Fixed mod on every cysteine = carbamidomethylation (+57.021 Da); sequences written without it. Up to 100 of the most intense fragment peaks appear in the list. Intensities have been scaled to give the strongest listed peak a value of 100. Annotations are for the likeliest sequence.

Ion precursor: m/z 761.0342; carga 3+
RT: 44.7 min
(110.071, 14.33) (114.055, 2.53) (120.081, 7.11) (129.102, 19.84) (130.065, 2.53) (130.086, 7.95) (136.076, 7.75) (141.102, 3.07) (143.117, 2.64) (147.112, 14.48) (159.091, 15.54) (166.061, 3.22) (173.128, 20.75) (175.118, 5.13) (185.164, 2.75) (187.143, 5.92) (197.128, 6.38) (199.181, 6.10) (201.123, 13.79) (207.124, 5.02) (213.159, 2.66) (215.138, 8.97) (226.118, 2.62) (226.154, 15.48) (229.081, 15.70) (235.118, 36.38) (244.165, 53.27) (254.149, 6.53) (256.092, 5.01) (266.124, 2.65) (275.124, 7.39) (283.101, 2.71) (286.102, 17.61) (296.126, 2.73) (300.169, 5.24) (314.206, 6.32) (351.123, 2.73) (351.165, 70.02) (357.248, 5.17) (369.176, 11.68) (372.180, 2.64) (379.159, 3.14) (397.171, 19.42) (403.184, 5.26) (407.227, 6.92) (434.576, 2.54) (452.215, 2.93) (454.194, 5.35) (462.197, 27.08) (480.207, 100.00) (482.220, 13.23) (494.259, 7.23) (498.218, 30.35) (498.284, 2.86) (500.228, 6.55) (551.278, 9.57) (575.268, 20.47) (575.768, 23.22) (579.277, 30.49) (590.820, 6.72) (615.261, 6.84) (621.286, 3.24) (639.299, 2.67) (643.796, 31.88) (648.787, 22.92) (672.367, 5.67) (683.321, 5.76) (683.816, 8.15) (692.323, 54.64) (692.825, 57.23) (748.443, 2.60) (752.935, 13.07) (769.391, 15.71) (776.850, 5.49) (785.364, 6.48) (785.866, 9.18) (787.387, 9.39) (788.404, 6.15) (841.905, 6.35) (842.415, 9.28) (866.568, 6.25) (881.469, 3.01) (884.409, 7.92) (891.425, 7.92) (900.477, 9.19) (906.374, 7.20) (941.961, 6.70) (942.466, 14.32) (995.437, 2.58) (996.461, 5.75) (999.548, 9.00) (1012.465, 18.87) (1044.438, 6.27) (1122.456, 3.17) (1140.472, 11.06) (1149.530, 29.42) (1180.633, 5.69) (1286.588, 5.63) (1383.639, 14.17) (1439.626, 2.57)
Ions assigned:
110.071	imm. H
114.055	b1
120.081	imm. F
129.102	y1-H2O
130.086	y1-NH3
136.076	imm. Y
147.112	y1
159.091	imm. W
226.154	y2-H2O
229.081	b2
244.165	y2
286.102	b3
314.206	int(LTV)
379.159	int(QSY)
403.184	int(HHQ)
407.227	y3
482.220	b5-H2O
494.259	y4
500.228	b5
575.268	y9^2
575.768	y9^2 isotope
615.261	int(PHHQD)
643.796	y10^2
683.321	y11-H2O^2
683.816	y11-NH3^2
692.323	y11^2
692.825	y11^2 isotope
769.391	y6
776.850	y12-NH3^2
785.364	y12^2
785.866	y12^2 isotope
841.905	y13^2
884.409	y7
941.961	y15^2
942.466	y15^2 isotope
995.437	y8-NH3
1012.465	y8
1149.530	y9
1286.588	y10
1383.639	y11
Top candidate: (ac)-ADGLTVLWPHHQDFQSYPK (prob. 99%)
Mods: acetylation on the N-terminus | Molecular formula: C106H149N27O30 | Calculated mass: 2280.0964 Da | Mass error: -6.8 ppm | Share of listed intensity explained: 48% | Protein match: Interleukin-1 receptor type 2 (IL1R2, P27930) | Position in protein: 380-398 | Protein's organism: Homo sapiens | Precursor neutral mass: 2280.081 Da | Order not shown by the fragments: F14-Q15

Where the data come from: The origin of the sample is Homo sapiens. Peptides were produced with trypsin as the protease. For these spectra the fragmentation method was HCD.